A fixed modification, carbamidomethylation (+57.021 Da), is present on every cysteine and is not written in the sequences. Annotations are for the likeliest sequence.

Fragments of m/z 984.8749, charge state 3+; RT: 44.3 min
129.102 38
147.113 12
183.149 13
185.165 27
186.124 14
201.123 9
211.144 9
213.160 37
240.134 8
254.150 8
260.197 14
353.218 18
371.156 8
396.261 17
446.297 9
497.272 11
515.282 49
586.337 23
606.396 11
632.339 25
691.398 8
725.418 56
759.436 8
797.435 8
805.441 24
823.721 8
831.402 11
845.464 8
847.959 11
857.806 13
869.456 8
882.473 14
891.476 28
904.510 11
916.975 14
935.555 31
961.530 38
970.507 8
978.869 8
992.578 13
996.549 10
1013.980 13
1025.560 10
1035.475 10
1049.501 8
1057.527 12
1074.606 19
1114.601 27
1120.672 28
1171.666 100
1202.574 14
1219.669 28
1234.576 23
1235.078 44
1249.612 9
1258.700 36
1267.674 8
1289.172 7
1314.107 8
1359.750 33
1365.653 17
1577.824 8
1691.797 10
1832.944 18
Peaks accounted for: 147.113 y1, 260.197 y2, 446.297 y4, 691.398 y7, 805.441 y8, 904.510 y9, 961.530 y10, 1074.606 y11, 1171.666 y12, 586.337 y12^2+, 1258.700 y13, 1359.750 y14, 1577.824 y16, 1832.944 y19, 916.975 y19^2+, 1114.601 y23^2+, 1219.669 y25^2+, 515.282 b5, 725.418 b7, 935.555 b9, 992.578 b10, 1120.672 b11, 797.435 b16^2+, 847.959 b17^2+, 891.476 b18^2+, 996.549 b20^2+, 129.102 y1-18, 497.272 b5-18, 882.473 b18-18^2+, 1289.172 b27-17^2+, 978.869 parent-18^3+, 183.149 internal PL-28, 185.165 internal VI-28, 186.124 internal GK, 201.123 internal SL, 211.144 internal PL, 213.160 internal VI, 396.261 internal PIGK, 606.396 internal PLPIGK
Sequences that fit: {"KSLGEPLPIGKPASSMTSPLGVNSSASVIK": 0.99}
Modified residues: none | Formula: C129H222N34O42S | Calculated monoisotopic mass: 2951.6002 Da | Error: +0.9 ppm | Matched intensity: 73% | Backbone bonds with an ion: 17 of 29 | Observed mass: 2951.603 Da | Order not shown by the fragments: K1-E5, P6-L7, P8-I9, P12-S14, S15-M16, S24-A26, S27-V28

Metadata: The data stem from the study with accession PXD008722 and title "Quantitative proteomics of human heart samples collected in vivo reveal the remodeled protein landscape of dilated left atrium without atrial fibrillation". The origin of the sample is Homo sapiens. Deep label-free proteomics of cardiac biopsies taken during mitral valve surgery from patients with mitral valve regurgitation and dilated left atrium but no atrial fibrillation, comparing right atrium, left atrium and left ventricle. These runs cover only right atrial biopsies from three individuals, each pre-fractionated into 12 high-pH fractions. Recorded for this sample: material: right atrium biopsy; clinical group: mitral valve regurgitation; fraction: 5. The digestion used trypsin. Instrument: Q Exactive; fragmentation: HCD.